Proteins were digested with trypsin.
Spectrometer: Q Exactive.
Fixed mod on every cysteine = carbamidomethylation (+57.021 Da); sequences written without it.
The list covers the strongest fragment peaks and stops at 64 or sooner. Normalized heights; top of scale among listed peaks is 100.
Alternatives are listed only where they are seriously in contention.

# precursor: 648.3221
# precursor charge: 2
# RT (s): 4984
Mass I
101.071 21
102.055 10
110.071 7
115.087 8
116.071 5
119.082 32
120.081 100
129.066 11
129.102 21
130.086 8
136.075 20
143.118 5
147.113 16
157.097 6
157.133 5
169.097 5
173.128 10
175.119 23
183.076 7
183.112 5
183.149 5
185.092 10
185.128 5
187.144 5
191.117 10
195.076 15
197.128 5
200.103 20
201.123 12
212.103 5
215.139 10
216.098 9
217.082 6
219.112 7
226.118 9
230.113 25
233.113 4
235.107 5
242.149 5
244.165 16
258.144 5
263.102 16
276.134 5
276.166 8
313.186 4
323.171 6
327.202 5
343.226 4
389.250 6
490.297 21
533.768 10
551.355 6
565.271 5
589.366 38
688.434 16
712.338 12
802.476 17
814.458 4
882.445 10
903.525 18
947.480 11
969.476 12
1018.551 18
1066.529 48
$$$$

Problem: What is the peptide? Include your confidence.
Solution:
1. TQPSGLFFQDR (near certain)

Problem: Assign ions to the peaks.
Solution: 120.081 [imm. F] | 1066.529 [y9] | 230.113 [b2] | 175.119 [y1] | 101.071 [imm. Q] | 969.476 [y8] | 712.338 [y5] | 533.768 [y9 2+] | 882.445 [y7] | 565.271 [y4] | 258.144 [internal SGL] | 212.103 [b2-H2O]
Likely co-fragmented peptide: GAFDTNVVTLTR/2 at m/z 647.34, with 129.066 [b2] | 276.134 [b3] | 276.166 [y2] | 389.250 [y3] | 490.297 [y4] | 589.366 [y5] | 688.434 [y6] | 802.476 [y7] | 903.525 [y8] | 1018.551 [y9]